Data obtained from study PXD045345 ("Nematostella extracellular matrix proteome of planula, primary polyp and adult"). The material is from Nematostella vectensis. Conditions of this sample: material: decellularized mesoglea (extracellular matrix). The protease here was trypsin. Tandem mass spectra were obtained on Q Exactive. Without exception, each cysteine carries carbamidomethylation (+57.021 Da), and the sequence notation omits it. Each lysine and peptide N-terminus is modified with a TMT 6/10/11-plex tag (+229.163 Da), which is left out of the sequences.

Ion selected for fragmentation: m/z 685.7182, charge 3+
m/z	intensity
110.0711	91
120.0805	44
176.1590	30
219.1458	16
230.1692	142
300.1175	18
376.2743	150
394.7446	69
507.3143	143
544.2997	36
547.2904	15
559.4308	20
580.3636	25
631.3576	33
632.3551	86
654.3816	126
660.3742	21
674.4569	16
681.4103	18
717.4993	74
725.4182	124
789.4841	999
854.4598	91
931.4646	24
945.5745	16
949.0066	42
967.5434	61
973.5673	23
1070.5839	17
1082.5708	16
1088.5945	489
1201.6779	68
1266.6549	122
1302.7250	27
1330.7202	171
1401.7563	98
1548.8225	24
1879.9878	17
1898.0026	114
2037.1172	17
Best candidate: KSDPSDIEAFMK
Match probability: 0.99
Mods: only the fixed ones
Theoretical neutral mass: 2054.1327 Da
Matched intensity: 80%
Bond coverage: 9 of 11
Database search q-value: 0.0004
Protein: phosphoenolpyruvate mutase (NEMVEDRAFT_v1g189422, A7SG07)
Species: Nematostella vectensis
Fragment ions: 120.0805: imm(F), 230.1692: whole tag, 300.1175: internal SDP, 376.2743: y1, 507.3143: y2, 559.4308: a1, 654.3816: y3, 674.4569: b2, 725.4182: y4, 789.4841: b3, 854.4598: y5, 945.5745: a5, 967.5434: y6, 973.5673: b5, 1070.5839: b6-H2O, 1082.5708: y7, 1088.5945: b6, 1201.6779: b7, 1266.6549: y9, 1302.7250: a8, 1330.7202: b8, 1401.7563: b9, 1548.8225: b10